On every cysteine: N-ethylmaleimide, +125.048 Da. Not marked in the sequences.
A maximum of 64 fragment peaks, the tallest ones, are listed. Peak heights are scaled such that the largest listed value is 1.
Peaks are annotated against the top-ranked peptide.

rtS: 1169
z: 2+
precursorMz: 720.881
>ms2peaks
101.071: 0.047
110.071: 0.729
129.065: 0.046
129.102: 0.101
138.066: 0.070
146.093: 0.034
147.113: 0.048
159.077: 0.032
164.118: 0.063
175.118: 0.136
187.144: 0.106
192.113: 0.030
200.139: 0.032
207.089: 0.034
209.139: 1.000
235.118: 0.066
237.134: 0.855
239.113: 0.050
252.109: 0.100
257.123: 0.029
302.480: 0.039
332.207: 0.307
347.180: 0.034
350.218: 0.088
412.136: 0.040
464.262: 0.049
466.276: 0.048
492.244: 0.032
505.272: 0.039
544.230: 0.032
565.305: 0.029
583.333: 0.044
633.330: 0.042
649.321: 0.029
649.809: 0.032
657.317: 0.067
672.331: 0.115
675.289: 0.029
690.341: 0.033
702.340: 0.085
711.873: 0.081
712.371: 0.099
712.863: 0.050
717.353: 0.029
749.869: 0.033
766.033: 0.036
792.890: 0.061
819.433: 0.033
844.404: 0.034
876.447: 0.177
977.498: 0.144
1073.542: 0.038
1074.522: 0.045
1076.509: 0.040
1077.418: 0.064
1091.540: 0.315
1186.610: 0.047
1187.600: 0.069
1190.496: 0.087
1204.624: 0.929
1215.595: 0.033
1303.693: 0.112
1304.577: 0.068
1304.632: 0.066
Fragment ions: 209.139 -> a2, 1204.624 -> y12, 237.134 -> b2, 110.071 -> H immonium, 1091.540 -> y11, 332.207 -> b3-H2O, 876.447 -> y9, 977.498 -> y10, 175.118 -> y1, 1303.693 -> y13, 712.371 -> prec-NH3^2+, 350.218 -> b3, 711.873 -> prec-H2O^2+, 1187.600 -> y12-NH3, 464.262 -> b4, 1186.610 -> y12-H2O, 101.071 -> Q immonium, 1074.522 -> y11-NH3, 633.330 -> y6, 505.272 -> y5, 819.433 -> y8, 159.077 -> TG internal, 565.305 -> b5
Assignment: HVLNTGSVQAATSR
Confidence: almost certain, 99%
Formula: C59H101N21O21
Calculated mass: 1439.7481 Da
Intensity explained: 72%
Backbone bonds with an ion: 9 of 13
Observed mass: 1439.747 Da

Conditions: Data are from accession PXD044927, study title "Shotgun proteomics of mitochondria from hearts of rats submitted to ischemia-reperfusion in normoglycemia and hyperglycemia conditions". The sample is from Rattus norvegicus. The sample: material: cardiac mitochondria; treatment: ex vivo ischemia-reperfusion; medium: hyperglycemic Krebs-Henseleit buffer. Proteins were proteolysed with trypsin. Acquisition was done on Q Exactive HF.